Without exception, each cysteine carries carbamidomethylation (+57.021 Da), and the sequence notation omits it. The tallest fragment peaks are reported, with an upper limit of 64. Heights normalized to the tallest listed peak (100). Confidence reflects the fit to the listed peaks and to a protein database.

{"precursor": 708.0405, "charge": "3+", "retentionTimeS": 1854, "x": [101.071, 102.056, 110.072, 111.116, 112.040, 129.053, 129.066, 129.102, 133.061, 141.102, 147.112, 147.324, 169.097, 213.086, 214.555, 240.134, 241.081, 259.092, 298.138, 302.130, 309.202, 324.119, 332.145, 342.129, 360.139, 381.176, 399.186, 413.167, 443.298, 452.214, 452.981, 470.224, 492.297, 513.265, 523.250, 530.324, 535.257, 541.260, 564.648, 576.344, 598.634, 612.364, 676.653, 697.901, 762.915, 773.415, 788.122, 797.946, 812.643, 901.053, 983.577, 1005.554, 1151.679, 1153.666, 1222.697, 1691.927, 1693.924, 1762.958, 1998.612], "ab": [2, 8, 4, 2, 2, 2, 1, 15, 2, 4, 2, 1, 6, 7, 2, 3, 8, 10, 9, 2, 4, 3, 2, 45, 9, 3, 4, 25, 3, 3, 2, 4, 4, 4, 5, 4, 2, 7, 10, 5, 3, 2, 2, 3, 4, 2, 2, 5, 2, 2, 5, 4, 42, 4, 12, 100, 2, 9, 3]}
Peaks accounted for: y1 +K at 147.112, y4 +PAK at 443.298, y5 +S at 530.324, y9 at 983.577, y9++ at 492.297, y11 +PA at 1151.679, y11++ at 576.344, y12 +A at 1222.697, y14++ +TA at 697.901, y16++ +AE at 797.946, y17 +P at 1691.927, y18 +A at 1762.958, b2 +(ac)-SE at 259.092, b3 +T at 360.139, y1-H2O at 129.102, b2-H2O at 241.081, b3-H2O at 342.129, b4-H2O at 413.167, a1 at 102.056, a3 at 332.145, internal-AP-CO at 141.102, internal-AP at 169.097, internal-APA at 240.134, internal-PAE at 298.138, internal-ETAP at 399.186, internal-PAETA at 470.224, internal-PAETAA at 541.260
Hits:
#1 (ac)-SETAPAETAAPAPVEKSPAKK | confident, 99%
Modified residues: acetylation on the N-terminus
Chemical formula: C92H152N24O33
Theoretical neutral mass: 2121.0954 Da
Intensity explained: 79%
Bond coverage: 11 of 20
Neutral mass: 2121.100 Da
Order not fixed by the main ion series: S1-E2, A6-E7, T8-A9, P11-A12, P13-K16, P18-K20

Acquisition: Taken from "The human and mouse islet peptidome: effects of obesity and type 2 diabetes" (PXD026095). Species in the dataset: Homo sapiens and Mus musculus. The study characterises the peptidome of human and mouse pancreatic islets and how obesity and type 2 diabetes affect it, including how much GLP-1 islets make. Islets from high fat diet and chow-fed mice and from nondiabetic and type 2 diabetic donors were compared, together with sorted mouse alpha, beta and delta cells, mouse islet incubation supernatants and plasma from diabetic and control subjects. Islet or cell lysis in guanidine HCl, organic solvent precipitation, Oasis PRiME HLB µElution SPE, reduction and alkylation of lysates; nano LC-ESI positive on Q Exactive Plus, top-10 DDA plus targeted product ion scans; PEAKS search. No enzymatic digestion preceded the measurement of these peptides.